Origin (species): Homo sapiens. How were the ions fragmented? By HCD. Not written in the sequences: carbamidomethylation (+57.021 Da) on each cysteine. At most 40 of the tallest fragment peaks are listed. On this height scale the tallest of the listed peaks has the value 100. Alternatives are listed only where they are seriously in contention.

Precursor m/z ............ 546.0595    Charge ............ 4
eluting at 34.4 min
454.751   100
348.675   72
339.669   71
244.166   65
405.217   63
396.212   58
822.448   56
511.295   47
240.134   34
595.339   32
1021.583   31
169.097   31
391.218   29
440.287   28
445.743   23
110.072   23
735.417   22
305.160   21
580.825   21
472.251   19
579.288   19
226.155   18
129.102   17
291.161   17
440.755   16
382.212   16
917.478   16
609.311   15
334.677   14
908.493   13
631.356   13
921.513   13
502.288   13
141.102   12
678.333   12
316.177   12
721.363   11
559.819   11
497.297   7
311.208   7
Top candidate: RDISHSIVLPAAVSSAHPVPK
Reliability: 99%
Monoisotopic mass: 2180.2066 Da
Error: +1.1 ppm
Share of listed intensity explained: 85%
Bond coverage: 13 of 20
Protein: Methionine aminopeptidase 1D, mitochondrial (METAP1D, Q6UB28)
Location: 46-66
Protein's organism: Homo sapiens
Observed mass: 2180.209 Da
Peak labels:
b8++	454.751
b6++	348.675
b6-H2O++	339.669
y2+	244.166
b7++	405.217
b7-H2O++	396.212
y8+	822.448
b9++	511.295
int(PAA)	240.134
b11++	595.339
b9+	1021.583
int(PA)	169.097
y4+	440.287
b8-H2O++	445.743
imm H	110.072
y7+	735.417
b5++	305.160
y12++	580.825
b4+	472.251
y2-H2O+	226.155
y1-H2O+	129.102
b5+	609.311
b8+	908.493
y6-NH3+	631.356
y9+	921.513
b9-H2O++	502.288
int(PA-CO)	141.102
b6-H2O+	678.333
b10++	559.819